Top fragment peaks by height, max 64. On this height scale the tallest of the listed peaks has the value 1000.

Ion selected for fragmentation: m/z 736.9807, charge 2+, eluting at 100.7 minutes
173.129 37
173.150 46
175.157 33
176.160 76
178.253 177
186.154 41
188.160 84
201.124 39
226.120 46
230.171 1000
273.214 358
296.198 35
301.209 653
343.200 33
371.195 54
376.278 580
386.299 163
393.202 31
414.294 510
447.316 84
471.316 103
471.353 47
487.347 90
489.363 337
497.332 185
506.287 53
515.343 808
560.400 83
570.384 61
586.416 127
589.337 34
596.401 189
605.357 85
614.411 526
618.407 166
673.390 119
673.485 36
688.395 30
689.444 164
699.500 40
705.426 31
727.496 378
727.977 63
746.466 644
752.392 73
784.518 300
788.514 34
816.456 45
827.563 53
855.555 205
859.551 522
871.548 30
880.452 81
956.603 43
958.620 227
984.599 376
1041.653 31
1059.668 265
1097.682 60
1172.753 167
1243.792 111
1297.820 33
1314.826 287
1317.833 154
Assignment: [TMT6plex]-ALTVLGAEIK[TMT6plex]
Match probability: 0.99
Mods: a TMT 6/10/11-plex tag on the N-terminus and a TMT 6/10/11-plex tag on K10; Formula: C62[13C]8H123N13[15N]2O18; Monoisotopic mass: 1471.9380 Da; Bonds covered: 9 of 9; Neutral mass: 1471.947 Da
Labelled peaks:
ion	m/z
y1	376.278
y2	489.363
y3	618.407
y4	689.444
y5	746.466
y6	859.551
y7	958.620
y8	1059.668
y9	1172.753
b1	301.209
b2	414.294
b3	515.343
b4	614.411
b5	727.496
b6	784.518
b7	855.555
b8	984.599
b9	1097.682
y2-18	471.353
y8-18	1041.653
b3-18	497.332
b4-18	596.401
a1	273.214
a2	386.299
a3	487.347
a4	586.416
a5	699.500
a7	827.563
a8	956.603
precursor-18^2+	727.977
internal TV-28	173.129
internal TV	201.124
internal LGAE	371.195
tag ion	230.171

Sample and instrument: Species of origin: Desulfitobacterium hafniense DCB-2. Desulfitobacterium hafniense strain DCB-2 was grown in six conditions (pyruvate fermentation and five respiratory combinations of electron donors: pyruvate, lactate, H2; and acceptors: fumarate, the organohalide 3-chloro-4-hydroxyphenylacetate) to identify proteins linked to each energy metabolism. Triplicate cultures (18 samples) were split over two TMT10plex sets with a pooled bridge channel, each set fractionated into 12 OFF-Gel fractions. Experimental condition: strain: DCB-2; material: cells; extract: OFF-Gel peptide fraction; fraction: 07. Digest: trypsin. Spectra were acquired by HCD fragmentation; the instrument was Orbitrap Fusion Lumos.